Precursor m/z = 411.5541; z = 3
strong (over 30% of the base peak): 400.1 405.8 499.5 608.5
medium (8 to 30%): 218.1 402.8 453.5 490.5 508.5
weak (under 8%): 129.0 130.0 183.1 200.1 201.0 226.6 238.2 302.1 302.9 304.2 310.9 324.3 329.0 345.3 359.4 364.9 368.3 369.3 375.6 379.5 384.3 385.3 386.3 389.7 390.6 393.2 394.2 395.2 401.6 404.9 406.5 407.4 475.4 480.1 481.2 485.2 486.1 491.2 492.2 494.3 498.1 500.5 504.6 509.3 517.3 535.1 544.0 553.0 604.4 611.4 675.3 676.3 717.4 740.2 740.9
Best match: QAQTSIEKEAK [99%]
PTMs: none
Calculated mass: 1231.6408 Da
Cleavages seen: 8 of 10
Protein match: Small ribosomal subunit protein uS2 (rpsB, A0A2A5TA28)
Precursor neutral mass: 1231.640 Da
Residues the ladder does not order: K8-E9, A10-K11
Interpreted peaks:
mz,ion
405.8,parent-H2O(3+)
499.5,b9-H2O(2+)
453.5,y8(2+)
218.1,y2
402.8,y7(2+)
508.5,b9(2+) or y9-H2O(2+)
517.3,y9(2+)
604.4,y5
359.4,y6(2+)
475.4,y4
553.0,y10(2+)
611.4,b6-H2O
200.1,b2

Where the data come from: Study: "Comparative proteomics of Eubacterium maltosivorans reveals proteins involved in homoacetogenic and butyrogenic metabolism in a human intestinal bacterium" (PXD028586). Sample: Eubacterium maltosivorans. The sample: material: cells; time: late exponential phase. Protein digestion was performed with trypsin. Which instrument and fragmentation? LTQ Orbitrap and CID. Fragment tolerance: 0.5 m/z.